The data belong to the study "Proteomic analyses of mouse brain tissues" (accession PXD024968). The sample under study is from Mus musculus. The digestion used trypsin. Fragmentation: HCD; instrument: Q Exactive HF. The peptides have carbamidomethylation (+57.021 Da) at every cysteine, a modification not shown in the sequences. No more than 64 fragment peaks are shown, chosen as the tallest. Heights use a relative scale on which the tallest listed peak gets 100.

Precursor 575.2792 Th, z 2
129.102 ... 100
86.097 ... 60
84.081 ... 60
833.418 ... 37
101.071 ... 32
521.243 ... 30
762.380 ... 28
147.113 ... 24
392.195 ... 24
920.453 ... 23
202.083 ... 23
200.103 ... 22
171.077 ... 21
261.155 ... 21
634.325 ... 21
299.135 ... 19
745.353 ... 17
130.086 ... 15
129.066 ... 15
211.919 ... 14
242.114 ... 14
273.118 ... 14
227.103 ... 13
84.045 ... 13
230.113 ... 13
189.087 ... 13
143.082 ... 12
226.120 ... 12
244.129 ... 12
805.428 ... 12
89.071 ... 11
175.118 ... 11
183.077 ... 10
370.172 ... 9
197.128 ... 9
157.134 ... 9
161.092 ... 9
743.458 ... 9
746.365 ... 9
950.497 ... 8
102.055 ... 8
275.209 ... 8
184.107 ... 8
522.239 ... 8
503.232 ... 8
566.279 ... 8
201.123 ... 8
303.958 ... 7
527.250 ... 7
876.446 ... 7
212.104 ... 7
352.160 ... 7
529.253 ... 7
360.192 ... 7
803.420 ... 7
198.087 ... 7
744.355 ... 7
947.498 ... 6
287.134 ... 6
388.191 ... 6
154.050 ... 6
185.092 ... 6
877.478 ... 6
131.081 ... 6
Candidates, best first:
#1 GATSAQIEMNK (99%)
Mods: none; Intensity explained: 68%; Bonds covered: 9 of 10; Precursor neutral mass: 1148.544 Da; Termini: one end was not made by the enzyme
Identified fragments:
ion	m/z
E-H2O immonium	84.045
K-NH3 immonium	84.081
L/I immonium	86.097
a2	101.071
E immonium	102.055
b2	129.066
y1-H2O	129.102
y1-NH3	130.086
y1	147.113
internal TS-CO	161.092
internal TS-H2O	171.077
internal TS	189.087
internal AQ	200.103
b3-H2O	212.104
b3	230.113
y2-NH3	244.129
y2	261.155
internal SAQ	287.134
b4-H2O	299.135
b5-H2O	370.172
y3	392.195
y4-H2O	503.232
y4	521.243
prec-H2O^2	566.279
y5	634.325
y6-NH3	745.353
y6	762.380
y7	833.418
y8	920.453